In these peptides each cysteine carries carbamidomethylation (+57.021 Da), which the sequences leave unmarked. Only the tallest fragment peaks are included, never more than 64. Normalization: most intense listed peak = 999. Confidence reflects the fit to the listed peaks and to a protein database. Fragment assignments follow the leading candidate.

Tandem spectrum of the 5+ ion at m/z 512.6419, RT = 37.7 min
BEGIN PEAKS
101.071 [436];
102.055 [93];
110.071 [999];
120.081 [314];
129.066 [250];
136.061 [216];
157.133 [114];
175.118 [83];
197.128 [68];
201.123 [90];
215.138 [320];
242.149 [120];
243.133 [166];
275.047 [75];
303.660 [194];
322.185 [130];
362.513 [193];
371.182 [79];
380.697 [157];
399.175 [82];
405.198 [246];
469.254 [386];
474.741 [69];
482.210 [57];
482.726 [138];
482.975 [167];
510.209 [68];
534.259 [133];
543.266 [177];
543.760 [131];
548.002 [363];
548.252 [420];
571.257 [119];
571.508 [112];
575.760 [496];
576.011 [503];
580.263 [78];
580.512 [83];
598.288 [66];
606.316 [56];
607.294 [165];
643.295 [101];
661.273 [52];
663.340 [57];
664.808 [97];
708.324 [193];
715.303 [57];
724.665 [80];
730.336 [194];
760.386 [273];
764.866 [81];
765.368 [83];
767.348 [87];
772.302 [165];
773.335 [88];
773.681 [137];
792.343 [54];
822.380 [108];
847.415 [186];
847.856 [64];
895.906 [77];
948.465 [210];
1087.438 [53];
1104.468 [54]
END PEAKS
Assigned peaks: y1 at 175.118; y2 at 322.185; y3 at 469.254; y4 at 606.316; y4^2 at 303.660; y5 at 663.340; y6 at 760.386; y6^2 at 380.697; y7 at 847.415; y8 at 948.465; y8^2 at 474.741; y9^2 at 543.266; y9^3 at 362.513; y11^2 at 607.294; y11^3 at 405.198; y12^2 at 664.808; y13^2 at 708.324; y14^2 at 764.866; y15^2 at 822.380; y16^2 at 895.906; y17^3 at 643.295; y20^3 at 730.336; b2 at 129.066; b3 at 242.149; y9-H2O^2 at 534.259; y11-H2O^2 at 598.288; a2 at 101.071; int LS at 201.123; int LE-CO at 215.138; int LE at 243.133; int GGFH at 399.175; immonium E at 102.055; immonium H at 110.071; immonium F at 120.081; y14^2 M+1 at 765.368
Peptide call: GALEGGFHFDLSDGAHTSPGHFFR
Assignment confidence: almost certain, 99%
Calculated monoisotopic mass: 2558.1727 Da; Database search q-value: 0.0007

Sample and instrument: Digestion: trypsin. Acquired on Q Exactive.